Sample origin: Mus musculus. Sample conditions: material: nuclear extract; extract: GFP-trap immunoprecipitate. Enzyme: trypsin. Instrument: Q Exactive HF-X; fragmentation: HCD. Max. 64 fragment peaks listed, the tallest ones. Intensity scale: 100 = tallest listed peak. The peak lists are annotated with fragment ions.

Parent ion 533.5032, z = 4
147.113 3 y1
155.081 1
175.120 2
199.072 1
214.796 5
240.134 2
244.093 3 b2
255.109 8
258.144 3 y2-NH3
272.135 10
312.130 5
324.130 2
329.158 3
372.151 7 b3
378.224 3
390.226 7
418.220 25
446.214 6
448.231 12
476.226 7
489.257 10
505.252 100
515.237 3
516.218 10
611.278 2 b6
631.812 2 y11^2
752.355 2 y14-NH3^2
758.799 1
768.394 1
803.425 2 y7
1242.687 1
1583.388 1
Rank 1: NEQPAASGNDSEKEQASLQK
Confidence in the match: very likely
Modifications: none
Monoisotopic mass: 2129.9825 Da
Mass error: +0.6 ppm
Intensity explained: 10%
Cleavages seen: 6 of 19
Stretches of unproven order: N1-E2, P4-A6, S7-N9, D10-K13, E14-Q19